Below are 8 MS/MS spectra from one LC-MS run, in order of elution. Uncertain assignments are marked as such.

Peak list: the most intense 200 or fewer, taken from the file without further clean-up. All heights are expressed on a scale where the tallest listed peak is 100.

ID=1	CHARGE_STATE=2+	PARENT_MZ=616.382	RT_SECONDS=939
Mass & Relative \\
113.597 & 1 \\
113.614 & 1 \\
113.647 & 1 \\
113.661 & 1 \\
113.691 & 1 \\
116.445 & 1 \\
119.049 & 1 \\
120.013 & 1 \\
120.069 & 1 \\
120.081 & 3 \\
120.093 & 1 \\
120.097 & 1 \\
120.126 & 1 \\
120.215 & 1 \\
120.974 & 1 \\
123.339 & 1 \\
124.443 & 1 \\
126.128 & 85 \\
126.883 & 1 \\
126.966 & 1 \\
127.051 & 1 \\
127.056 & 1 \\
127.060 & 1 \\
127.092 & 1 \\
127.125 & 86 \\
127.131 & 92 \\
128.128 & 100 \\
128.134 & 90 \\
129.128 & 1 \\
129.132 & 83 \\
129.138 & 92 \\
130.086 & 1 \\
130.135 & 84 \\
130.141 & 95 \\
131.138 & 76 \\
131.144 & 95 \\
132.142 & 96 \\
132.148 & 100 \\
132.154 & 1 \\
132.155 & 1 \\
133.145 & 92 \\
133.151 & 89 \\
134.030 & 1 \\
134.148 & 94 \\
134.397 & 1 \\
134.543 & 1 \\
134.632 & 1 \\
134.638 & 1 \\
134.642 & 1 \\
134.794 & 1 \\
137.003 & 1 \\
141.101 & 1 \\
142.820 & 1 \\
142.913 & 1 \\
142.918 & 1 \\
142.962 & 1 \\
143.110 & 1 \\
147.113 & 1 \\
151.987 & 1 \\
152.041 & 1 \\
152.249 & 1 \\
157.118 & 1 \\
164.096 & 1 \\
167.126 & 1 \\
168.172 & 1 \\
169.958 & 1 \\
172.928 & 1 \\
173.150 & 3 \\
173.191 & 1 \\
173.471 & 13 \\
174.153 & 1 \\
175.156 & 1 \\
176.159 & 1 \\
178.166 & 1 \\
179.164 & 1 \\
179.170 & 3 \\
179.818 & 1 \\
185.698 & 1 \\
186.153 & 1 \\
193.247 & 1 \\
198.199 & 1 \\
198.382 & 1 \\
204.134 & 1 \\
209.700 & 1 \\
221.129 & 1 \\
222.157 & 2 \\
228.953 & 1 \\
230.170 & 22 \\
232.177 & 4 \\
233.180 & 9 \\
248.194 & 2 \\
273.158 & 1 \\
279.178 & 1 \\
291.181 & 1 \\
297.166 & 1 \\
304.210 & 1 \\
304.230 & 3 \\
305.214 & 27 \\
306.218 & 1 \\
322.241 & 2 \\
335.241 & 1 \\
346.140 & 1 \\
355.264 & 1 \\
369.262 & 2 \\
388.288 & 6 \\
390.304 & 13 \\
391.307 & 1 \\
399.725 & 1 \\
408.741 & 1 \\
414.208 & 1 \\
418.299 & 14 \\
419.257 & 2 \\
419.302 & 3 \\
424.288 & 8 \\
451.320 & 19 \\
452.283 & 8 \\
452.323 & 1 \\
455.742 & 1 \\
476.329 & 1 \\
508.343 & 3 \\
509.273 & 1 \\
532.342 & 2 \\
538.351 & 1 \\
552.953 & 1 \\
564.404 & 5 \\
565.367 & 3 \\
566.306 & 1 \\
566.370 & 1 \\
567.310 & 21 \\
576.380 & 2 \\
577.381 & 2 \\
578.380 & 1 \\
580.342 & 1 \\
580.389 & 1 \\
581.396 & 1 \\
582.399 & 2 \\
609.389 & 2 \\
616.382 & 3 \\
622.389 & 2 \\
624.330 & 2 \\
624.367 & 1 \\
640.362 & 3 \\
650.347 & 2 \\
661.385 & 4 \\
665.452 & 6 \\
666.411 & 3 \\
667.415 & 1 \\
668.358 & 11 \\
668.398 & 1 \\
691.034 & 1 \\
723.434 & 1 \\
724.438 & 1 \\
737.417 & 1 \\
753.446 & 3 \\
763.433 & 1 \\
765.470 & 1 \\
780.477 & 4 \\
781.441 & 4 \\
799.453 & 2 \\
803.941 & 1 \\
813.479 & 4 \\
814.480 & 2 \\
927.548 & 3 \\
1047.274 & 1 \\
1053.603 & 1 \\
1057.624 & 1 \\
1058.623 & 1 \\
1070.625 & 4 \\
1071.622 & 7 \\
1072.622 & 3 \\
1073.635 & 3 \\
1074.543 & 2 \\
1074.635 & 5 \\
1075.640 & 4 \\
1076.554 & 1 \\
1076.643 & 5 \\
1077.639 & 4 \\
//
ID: no peptide assigned

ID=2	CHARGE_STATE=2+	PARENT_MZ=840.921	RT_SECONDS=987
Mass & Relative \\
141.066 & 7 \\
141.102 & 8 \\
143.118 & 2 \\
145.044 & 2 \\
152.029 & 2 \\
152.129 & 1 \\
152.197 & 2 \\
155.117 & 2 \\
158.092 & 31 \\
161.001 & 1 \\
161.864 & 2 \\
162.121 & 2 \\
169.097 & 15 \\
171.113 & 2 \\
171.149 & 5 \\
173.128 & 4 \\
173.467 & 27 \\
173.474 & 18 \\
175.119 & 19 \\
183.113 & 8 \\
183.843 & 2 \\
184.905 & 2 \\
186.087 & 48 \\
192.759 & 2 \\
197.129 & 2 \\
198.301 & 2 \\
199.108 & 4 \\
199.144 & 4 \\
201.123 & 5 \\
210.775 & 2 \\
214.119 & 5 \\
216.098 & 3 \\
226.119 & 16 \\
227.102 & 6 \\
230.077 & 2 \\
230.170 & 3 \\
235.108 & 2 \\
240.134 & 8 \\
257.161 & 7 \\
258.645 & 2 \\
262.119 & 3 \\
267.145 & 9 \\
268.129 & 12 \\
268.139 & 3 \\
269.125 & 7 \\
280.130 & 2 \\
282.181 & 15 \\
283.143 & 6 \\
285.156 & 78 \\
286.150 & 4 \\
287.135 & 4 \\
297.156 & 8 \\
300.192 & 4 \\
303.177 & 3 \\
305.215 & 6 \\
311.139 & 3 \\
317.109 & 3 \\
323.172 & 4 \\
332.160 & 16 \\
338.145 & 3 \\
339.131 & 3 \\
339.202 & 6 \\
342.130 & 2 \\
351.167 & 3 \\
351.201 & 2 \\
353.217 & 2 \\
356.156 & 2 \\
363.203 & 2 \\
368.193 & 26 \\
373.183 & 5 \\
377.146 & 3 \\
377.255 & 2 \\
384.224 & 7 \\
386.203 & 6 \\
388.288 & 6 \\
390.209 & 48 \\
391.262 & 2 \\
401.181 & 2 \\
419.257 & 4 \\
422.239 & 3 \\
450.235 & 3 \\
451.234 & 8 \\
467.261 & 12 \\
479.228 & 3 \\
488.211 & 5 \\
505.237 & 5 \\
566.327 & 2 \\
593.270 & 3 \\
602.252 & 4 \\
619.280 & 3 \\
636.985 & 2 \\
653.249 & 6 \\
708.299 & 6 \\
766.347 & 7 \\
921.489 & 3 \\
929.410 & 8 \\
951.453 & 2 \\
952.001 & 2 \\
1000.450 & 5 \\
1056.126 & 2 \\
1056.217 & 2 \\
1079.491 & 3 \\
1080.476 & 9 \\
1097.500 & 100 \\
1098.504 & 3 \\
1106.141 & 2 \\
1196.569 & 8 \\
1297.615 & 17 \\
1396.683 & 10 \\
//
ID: no confident match

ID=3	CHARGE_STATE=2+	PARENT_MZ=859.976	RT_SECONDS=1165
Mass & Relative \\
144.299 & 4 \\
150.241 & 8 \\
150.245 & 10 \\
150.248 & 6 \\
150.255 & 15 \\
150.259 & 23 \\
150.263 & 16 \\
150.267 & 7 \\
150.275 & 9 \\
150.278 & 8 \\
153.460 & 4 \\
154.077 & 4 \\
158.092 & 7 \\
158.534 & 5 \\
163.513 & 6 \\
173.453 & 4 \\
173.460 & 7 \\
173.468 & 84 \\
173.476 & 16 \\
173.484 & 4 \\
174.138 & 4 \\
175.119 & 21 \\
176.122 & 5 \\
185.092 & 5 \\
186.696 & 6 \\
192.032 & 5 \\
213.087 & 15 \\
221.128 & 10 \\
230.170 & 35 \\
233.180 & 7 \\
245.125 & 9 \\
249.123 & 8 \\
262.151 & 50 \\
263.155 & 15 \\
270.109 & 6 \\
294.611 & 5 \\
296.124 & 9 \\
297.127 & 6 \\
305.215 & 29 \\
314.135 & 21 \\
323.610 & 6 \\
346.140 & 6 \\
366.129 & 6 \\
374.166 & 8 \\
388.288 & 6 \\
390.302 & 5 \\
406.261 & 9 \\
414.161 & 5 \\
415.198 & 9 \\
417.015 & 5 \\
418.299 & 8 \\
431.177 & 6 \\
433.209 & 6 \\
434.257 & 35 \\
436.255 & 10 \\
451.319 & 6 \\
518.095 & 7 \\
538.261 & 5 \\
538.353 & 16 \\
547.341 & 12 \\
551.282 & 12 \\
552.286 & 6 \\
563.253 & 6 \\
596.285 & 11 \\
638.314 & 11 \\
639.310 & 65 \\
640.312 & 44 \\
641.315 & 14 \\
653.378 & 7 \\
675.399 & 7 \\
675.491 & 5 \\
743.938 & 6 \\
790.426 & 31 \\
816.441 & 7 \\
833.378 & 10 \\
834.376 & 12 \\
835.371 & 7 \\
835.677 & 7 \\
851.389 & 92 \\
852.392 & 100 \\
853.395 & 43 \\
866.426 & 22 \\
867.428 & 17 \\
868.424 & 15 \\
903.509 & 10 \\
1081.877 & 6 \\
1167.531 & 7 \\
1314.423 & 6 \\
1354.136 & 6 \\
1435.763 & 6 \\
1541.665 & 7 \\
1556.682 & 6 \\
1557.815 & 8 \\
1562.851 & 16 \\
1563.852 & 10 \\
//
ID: [iTRAQ8plex]-EIQDLYDSK[iTRAQ8plex], very likely, 90%
Chemical formula: C62[13C]14H123N17[15N]2O25
Bonds covered: 8 of 8
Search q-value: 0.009
Species: Saccharomyces cerevisiae
Order taken from the database: none
Identified fragments: whole tag 305.215, a1 406.261, b1 434.257, y1 451.319, y2 538.353, b2 547.341, y3 653.378, b3 675.399, b4 790.426, y4 816.441, b5 903.509

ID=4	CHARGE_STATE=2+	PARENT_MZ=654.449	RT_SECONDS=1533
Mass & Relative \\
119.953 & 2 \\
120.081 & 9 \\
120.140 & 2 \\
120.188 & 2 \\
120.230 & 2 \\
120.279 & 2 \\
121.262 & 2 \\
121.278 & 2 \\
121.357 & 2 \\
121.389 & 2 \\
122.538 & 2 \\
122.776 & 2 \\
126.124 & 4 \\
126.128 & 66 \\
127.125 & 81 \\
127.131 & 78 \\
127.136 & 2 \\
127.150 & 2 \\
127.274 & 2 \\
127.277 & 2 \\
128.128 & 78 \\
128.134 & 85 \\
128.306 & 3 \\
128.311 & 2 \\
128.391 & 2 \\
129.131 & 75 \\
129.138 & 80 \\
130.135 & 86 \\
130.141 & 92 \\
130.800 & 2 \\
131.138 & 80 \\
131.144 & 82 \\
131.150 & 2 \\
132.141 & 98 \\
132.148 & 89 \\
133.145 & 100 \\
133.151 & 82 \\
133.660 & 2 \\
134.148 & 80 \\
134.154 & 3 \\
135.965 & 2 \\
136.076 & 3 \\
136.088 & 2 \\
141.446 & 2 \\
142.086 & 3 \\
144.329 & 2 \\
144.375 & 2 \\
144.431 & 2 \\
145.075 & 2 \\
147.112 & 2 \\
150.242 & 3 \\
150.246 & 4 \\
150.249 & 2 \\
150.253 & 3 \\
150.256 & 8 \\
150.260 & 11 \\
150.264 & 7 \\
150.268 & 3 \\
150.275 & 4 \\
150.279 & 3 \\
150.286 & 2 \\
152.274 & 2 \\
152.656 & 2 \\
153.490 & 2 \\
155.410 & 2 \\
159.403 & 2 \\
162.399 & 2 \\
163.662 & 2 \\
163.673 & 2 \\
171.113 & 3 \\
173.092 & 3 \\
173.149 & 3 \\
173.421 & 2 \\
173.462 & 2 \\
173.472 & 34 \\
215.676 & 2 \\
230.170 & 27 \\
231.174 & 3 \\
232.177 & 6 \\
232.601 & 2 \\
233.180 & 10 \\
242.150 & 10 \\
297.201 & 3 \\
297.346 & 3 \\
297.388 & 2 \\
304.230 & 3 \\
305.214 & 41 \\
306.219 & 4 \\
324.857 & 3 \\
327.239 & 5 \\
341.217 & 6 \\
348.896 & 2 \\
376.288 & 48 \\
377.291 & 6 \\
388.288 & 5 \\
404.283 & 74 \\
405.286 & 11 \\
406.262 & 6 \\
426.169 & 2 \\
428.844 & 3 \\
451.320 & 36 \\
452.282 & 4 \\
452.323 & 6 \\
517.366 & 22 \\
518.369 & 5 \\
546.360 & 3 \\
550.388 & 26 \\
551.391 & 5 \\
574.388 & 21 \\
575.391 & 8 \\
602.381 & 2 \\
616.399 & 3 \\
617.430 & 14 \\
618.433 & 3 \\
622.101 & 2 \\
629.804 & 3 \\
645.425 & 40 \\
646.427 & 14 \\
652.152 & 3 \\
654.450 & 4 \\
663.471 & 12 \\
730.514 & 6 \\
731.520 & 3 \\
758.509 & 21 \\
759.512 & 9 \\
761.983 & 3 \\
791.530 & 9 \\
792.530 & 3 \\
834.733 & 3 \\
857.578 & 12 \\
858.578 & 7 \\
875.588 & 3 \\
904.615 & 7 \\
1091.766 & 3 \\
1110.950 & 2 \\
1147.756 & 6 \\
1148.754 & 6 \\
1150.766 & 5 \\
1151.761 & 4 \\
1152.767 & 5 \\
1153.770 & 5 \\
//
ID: [iTRAQ8plex]-VLGAIVK[iTRAQ8plex], likely, 80%; [iTRAQ8plex]-VIGALVK[iTRAQ8plex], long shot, 10%
Identified fragments (top candidate): internal-LGA 242.150, whole tag 305.214, whole tag isotope 306.219, internal-GAIV 341.217, a1 376.288, a1 isotope 377.291, b1 404.283, b1 isotope 405.286, y1 451.320, y1 isotope 452.323, b2 517.366, b2 isotope 518.369, y2 550.388, y2 isotope 551.391, b3 574.388, b3 isotope 575.391, a4 617.430, a4 isotope 618.433, b4 645.425, b4 isotope 646.427, precursor(2+) 654.450, y3 663.471, a5 730.514, a5 isotope 731.520, b5 758.509, b5 isotope 759.512, y5 791.530, y5 isotope 792.530, b6 857.578, b6 isotope 858.578, y6 904.615

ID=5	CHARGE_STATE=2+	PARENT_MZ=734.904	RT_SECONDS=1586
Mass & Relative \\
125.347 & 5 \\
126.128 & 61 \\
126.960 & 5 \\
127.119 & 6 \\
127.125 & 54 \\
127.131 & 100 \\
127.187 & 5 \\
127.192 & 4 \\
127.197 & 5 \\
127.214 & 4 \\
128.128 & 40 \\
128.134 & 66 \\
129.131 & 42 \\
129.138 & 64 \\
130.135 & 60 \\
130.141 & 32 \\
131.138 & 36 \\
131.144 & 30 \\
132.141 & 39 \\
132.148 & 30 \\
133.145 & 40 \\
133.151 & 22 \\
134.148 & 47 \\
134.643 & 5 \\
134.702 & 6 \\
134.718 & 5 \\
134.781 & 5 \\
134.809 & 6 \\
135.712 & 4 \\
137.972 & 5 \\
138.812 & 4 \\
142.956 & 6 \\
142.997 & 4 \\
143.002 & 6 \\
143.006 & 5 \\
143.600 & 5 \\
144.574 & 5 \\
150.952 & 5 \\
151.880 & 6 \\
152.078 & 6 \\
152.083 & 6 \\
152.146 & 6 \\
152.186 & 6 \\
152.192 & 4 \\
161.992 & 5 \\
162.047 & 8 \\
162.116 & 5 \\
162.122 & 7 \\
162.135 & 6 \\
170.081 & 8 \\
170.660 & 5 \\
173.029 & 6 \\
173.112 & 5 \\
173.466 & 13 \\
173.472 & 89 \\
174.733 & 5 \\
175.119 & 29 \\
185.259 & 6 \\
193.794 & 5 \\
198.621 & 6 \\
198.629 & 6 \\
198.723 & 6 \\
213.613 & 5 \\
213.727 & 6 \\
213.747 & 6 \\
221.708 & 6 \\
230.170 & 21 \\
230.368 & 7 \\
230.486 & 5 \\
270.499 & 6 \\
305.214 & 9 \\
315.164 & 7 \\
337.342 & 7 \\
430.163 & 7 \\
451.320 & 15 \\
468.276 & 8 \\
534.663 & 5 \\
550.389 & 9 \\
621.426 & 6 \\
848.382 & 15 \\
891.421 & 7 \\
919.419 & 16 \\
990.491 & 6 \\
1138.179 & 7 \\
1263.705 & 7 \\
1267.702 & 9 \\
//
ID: not identified

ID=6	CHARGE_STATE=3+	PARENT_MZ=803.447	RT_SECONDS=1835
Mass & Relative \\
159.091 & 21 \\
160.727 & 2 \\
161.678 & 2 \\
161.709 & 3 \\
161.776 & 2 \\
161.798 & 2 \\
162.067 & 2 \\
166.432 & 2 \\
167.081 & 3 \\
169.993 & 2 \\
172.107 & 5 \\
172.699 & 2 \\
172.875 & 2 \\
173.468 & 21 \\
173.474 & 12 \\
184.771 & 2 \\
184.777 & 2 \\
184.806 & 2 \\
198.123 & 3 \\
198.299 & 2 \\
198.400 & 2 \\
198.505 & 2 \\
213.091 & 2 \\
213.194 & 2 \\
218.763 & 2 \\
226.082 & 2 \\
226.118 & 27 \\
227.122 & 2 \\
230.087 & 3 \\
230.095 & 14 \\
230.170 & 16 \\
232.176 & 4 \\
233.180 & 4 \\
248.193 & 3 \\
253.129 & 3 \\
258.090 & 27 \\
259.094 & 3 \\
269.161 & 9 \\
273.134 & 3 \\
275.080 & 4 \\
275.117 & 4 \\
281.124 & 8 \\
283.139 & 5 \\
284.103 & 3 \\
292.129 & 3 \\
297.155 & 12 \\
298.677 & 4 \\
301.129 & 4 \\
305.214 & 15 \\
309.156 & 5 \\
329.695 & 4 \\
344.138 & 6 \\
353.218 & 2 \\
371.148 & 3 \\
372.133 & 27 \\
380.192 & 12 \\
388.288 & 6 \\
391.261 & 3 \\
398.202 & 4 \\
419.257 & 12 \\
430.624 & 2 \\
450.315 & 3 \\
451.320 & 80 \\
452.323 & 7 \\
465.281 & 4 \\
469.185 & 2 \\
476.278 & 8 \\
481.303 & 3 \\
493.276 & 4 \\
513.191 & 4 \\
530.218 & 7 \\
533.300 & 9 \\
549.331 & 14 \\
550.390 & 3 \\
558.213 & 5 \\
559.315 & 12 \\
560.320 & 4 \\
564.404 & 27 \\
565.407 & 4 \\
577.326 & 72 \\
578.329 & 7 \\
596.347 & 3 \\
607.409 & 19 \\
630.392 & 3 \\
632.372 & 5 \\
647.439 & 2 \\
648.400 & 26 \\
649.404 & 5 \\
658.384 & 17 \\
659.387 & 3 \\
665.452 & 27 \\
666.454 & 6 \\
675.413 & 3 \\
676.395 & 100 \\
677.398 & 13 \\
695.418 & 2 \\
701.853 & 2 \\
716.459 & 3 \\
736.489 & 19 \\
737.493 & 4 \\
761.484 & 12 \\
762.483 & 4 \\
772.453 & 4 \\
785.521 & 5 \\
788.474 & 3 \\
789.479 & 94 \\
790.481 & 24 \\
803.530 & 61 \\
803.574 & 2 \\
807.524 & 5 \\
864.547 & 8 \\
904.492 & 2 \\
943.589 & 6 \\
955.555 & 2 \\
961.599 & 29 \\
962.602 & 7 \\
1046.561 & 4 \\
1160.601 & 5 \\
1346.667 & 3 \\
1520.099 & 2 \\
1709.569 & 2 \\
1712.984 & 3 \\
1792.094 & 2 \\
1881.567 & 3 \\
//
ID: unassigned

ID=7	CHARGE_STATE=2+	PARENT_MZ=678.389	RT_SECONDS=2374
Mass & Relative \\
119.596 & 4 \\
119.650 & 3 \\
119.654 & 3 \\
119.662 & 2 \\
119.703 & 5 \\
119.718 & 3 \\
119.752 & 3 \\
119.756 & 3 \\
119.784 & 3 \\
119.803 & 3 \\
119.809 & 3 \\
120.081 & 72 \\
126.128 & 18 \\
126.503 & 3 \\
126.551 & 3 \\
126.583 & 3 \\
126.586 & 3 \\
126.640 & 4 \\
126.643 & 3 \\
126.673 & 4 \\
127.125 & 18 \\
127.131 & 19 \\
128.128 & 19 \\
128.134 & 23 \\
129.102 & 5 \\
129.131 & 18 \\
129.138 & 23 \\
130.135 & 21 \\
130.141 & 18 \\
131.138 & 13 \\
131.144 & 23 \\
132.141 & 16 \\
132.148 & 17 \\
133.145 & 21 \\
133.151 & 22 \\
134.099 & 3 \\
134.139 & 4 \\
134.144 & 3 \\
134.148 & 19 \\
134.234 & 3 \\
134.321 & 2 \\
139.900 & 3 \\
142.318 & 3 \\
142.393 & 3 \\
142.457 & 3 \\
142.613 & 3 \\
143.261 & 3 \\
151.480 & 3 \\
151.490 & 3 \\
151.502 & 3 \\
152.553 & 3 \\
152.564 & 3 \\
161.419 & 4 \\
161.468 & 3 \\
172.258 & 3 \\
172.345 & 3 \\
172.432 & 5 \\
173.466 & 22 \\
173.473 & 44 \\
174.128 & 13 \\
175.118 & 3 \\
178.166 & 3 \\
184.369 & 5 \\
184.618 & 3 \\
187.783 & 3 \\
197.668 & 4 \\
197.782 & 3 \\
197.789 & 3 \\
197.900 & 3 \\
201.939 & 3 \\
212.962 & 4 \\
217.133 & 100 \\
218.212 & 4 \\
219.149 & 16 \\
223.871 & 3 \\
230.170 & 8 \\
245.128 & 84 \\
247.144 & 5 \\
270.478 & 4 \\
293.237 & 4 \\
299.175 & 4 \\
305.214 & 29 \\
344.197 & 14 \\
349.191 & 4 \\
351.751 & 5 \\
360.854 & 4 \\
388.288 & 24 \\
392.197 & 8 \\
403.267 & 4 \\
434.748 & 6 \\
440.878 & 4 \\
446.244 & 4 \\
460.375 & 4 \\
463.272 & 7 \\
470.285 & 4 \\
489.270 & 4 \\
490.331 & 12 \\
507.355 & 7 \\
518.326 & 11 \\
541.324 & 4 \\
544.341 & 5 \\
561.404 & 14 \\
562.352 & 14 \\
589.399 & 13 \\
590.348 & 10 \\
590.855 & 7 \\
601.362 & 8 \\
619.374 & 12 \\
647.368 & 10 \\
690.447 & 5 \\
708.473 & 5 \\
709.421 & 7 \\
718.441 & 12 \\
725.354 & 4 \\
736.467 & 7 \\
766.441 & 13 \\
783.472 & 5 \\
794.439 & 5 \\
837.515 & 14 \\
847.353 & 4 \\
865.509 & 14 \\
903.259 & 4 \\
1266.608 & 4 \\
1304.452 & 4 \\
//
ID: unassigned

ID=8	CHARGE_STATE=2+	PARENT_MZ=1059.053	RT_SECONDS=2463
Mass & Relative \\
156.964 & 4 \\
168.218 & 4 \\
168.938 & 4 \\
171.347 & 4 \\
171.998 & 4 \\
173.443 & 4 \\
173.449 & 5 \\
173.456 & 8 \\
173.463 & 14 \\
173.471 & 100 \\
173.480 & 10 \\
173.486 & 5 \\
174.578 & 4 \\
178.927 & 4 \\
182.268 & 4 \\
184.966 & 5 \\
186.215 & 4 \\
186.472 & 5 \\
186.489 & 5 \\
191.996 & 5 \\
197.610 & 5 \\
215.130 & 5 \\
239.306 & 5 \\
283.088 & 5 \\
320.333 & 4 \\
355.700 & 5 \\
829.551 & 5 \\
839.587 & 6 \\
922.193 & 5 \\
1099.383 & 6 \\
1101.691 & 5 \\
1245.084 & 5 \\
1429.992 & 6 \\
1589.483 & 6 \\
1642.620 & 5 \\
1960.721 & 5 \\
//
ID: no reliable match

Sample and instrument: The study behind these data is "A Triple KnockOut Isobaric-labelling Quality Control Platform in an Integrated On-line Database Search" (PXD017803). Biological source: Saccharomyces cerevisiae. Yeast digests labelled with TMTpro following the SL-TMT protocol; analysed on Orbitrap Fusion/Fusion Lumos by real-time search SPS-MS3 or high-resolution MS2. Peptides were produced with trypsin as the protease. Ion dissociation was performed by HCD.